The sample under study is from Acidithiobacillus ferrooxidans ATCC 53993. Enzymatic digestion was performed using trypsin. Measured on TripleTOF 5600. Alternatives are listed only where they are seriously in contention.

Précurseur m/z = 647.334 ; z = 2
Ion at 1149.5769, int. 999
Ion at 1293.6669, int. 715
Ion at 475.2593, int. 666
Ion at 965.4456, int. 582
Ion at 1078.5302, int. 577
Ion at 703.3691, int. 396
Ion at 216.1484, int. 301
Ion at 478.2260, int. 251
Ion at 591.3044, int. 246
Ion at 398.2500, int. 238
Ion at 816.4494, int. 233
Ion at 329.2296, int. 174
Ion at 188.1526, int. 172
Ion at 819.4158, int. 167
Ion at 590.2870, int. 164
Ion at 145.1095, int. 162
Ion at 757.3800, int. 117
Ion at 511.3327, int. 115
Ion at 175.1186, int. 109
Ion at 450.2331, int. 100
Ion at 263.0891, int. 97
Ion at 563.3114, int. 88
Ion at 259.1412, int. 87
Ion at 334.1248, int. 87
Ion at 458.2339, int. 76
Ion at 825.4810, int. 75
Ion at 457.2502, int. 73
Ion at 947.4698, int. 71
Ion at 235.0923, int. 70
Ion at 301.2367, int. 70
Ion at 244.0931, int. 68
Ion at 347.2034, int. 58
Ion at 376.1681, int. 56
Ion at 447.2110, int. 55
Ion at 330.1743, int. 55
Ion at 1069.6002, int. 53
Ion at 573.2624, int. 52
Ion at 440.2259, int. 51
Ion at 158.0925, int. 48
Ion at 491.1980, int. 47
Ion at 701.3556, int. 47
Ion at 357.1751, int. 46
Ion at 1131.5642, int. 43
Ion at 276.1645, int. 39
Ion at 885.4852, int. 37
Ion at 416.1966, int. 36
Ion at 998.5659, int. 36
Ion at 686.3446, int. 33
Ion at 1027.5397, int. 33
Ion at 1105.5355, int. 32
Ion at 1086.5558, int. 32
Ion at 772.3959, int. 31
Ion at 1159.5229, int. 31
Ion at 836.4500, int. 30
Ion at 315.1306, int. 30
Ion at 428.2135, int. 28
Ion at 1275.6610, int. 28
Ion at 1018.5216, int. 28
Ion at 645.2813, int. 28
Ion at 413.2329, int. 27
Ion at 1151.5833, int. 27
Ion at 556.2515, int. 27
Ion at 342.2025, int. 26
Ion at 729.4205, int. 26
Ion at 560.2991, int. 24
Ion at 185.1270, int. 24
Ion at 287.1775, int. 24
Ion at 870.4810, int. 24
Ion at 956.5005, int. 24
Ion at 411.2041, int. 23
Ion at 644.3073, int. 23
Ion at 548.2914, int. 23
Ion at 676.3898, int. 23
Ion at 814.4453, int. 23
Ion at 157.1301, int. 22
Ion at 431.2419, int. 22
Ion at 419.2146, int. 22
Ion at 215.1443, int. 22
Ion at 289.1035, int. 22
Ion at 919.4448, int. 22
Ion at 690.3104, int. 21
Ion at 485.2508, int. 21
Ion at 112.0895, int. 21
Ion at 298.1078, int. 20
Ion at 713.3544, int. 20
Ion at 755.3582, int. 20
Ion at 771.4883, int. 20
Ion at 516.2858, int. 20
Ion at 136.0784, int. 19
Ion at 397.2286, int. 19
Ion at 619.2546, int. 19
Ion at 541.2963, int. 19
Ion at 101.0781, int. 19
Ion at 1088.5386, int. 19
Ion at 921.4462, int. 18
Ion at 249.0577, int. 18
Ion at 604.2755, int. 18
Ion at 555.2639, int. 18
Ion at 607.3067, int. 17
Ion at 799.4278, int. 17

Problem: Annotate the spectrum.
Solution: y1 175.1186; y2 276.1645; y3 347.2034; y4 475.2593; y5 590.2870; y6 703.3691; y7 816.4494; y8 965.4456; y9 1078.5302; b1 216.1484; b2 329.2296; b3 478.2260; b4 591.3044; b6 819.4158; b7 947.4698; b8 1018.5216; y1-17 158.0925; y2-17 259.1412; y3-17 330.1743; y4-18 457.2502; y4-17 458.2339; y5-17 573.2624; y6-17 686.3446; y7-17 799.4278; a1 188.1526; a2 301.2367; a3 450.2331; a4 563.3114; precursor 1293.6669; internal LC[Methylthio]-28 235.0923; internal DQ 244.0931; internal LC[Methylthio] 263.0891; internal DQA 315.1306; internal LLD 342.2025; internal LDQ 357.1751; internal LC[Methylthio]L 376.1681; internal LDQA 428.2135; internal C[Methylthio]LLD 491.1980; whole tag 145.1095

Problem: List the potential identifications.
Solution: [iTRAQ4plex]-ALC[Methylthio]LLDQATR
Certainty: 99%